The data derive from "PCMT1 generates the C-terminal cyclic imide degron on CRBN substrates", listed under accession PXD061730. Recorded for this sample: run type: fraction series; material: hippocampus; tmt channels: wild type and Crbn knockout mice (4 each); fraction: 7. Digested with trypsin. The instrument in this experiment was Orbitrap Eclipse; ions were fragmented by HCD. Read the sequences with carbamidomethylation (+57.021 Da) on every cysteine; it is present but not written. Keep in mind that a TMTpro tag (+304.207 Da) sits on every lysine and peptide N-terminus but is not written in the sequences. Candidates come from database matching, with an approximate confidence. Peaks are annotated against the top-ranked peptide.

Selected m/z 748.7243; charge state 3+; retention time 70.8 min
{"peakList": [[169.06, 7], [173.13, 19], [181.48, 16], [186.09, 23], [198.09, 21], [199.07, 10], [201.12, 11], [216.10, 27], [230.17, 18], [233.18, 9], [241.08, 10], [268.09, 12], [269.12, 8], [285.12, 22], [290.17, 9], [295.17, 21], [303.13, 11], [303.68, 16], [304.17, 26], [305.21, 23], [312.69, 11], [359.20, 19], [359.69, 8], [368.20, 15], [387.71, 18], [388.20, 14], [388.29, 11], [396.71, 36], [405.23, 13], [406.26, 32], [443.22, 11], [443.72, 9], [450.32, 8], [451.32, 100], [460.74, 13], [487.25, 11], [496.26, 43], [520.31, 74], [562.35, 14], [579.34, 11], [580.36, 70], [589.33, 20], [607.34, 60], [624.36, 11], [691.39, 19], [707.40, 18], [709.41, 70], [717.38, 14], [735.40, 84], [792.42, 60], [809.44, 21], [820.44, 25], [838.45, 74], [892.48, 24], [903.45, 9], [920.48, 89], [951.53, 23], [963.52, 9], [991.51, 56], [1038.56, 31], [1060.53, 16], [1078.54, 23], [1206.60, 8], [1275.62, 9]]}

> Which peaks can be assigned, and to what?
y1 +K 451.32, y2 +E 580.36, y3 +E 709.41, y4 +E 838.45, y5 +L 951.53, y6 +S 1038.56, b1 +T 406.26, b2 +N 520.31, b3 +S 607.34, b4 +Q 735.40, b5 +G 792.42, b6 +Q 920.48, b7 +A 991.51, b8 +S 1078.54, b9 +Q 1206.60, y2-H2O 562.35, y3-H2O 691.39, y4-H2O 820.44, b3-H2O 589.33, b4-H2O 717.38, b6-NH3 903.45, b8-H2O 1060.53, b10-H2O 1275.62, a3 579.34, a4 707.40, a6 892.48, a7 963.52, int SL-CO 173.13, int QG 186.09, int SQ-H2O 198.09, int SL 201.12, int SQ 216.10, int SQS-H2O 285.12, int SQS 303.13, whole tag 305.21

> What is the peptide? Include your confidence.
TNSQGQASQSLEEEK
P(correct): 99%
Close rivals: none close